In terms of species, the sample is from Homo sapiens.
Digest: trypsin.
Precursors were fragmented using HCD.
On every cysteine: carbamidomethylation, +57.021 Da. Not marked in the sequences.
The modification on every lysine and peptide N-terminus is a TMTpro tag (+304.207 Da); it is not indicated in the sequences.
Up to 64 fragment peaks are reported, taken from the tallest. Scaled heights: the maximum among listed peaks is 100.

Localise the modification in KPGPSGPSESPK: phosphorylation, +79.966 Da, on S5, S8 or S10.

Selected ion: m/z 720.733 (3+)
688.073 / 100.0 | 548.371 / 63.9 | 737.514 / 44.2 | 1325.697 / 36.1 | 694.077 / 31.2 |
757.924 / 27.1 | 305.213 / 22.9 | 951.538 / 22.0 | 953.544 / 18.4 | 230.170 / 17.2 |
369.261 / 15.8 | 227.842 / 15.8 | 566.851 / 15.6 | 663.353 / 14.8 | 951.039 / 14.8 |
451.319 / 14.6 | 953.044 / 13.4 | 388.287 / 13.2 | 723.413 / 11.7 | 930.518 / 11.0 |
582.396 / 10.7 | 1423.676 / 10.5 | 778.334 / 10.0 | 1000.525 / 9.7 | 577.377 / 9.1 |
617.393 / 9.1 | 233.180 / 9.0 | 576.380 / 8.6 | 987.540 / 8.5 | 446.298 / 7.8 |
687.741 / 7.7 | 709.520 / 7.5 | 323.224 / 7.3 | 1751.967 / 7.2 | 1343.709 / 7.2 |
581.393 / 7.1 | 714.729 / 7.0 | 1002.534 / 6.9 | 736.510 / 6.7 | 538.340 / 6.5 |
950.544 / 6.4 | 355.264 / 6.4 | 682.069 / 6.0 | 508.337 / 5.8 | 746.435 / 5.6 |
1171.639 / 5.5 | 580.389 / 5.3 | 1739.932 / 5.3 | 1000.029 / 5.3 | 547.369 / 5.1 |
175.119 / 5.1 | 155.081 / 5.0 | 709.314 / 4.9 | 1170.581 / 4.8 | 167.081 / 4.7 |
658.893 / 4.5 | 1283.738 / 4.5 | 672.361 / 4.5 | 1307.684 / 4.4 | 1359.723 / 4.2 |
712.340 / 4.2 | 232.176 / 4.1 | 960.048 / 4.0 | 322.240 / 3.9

The peptide is KPGPSGPSES[Phospho]PK, with the modification on S10. The modification must be on S10, not on S8, to fit b8++ at 658.893 and b9++ at 723.413. Localization to S10 is in line with b5++ at 538.340, b6++ at 566.851 and b9++ at 723.413; localization to S5 is not.

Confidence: 99%
Fragment assignments:
- prec-H3PO4+++, 688.073
- y2, 548.371
- b1, 737.514
- y11-H3PO4, 1325.697
- b10-H3PO4++, 757.924
- tag ion, 305.213
- b1++, 369.261
- b6++, 566.851
- y11-H3PO4++, 663.353
- y1, 451.319
- b9++, 723.413
- y6-H3PO4, 930.518
- y11, 1423.676
- y3-H3PO4, 617.393
- y7-H3PO4, 987.540
- b3++, 446.298
- a1, 709.520
- prec-H2O+++, 714.729
- b5++, 538.340
- y4-H3PO4, 746.435
- int. PG, 155.081
- b8++, 658.893
- y11++, 712.340